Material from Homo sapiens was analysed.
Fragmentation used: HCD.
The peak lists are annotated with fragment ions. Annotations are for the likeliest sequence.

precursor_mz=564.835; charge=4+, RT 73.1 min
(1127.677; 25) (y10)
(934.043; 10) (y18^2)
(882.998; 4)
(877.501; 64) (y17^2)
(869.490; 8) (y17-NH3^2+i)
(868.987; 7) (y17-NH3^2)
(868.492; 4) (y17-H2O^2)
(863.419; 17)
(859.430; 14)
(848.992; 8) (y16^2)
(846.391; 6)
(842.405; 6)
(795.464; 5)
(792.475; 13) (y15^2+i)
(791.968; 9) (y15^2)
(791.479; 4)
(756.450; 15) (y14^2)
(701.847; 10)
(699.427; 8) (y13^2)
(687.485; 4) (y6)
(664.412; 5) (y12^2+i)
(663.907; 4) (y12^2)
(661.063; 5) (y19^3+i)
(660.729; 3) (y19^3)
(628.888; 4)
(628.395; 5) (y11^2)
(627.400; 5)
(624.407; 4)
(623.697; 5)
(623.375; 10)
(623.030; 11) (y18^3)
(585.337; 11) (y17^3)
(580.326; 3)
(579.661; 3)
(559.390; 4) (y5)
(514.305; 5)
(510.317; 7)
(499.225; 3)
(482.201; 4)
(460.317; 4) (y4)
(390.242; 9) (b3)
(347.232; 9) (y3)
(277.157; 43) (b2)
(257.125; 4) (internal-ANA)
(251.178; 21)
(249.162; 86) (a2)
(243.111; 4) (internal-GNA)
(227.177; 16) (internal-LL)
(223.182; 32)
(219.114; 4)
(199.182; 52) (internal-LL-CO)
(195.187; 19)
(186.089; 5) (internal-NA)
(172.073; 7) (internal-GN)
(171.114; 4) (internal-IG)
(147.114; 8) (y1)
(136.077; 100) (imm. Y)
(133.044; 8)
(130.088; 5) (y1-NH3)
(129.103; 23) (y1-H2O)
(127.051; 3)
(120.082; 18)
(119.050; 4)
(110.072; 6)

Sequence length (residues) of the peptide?
Peptide length = 21 residues.

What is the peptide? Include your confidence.
YLLIGNANAAKPDLDKVISLK
Match probability: 99%

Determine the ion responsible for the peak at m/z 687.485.
The ion y6 gives the peak at m/z 687.485; it corresponds to the last 6 residues (KVISLK), charge 1+.

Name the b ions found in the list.
b2 and b3.